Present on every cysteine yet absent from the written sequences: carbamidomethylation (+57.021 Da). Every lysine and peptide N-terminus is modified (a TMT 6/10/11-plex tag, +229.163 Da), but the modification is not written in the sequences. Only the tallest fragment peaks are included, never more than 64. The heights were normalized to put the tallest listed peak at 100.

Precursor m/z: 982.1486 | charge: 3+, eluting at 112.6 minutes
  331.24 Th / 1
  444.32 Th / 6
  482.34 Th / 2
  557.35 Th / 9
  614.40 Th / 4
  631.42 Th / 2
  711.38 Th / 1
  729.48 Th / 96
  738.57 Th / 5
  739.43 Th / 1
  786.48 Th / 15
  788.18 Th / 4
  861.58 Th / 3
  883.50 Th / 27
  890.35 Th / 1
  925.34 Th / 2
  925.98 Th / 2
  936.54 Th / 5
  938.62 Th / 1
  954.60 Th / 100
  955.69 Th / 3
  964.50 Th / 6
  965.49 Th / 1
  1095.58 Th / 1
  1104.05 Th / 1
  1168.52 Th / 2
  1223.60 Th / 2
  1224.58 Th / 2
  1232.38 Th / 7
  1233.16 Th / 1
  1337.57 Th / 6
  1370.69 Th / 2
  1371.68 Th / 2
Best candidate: HFSQSEETGNEVFGALNEEQPLPR
How sure: 90%
Modifications: only the fixed ones; Calculated mass: 2943.4202 Da; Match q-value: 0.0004; Protein: Ral GTPase-activating protein subunit alpha-1 (RALGAPA1, Q6GYQ0); Location: 771-794; Organism: Homo sapiens; Order not shown by the fragments: H1-Q4, S5-E11, G14-A15, L16-E19, P21-R24
Assigned peaks: y4 482.34, y9 1095.58, y11 1223.60, y12 1370.69, b4 729.48, b11^2+ 738.57, b12^2+ 788.18, b13^2+ 861.58, b19^2+ 1168.52, y8-H2O 964.50, y8-H2O M+1 965.49, y11 M+1 1224.58, y12 M+1 1371.68

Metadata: Sample: Homo sapiens. Sample details: run type: fraction series; strain: Jurkat; material: cells; health: T-cell acute lymphoblastic leukemia cell line; time: 4 hours; tmt channels: vehicle (DMSO) x3, ALV1 1 µM, ALV2 1 µM; fraction: 1. enzyme=trypsin. The measurements used Orbitrap Fusion Lumos as the mass spectrometer and CID for fragmentation. Expect fragment mass errors of up to 0.5 m/z.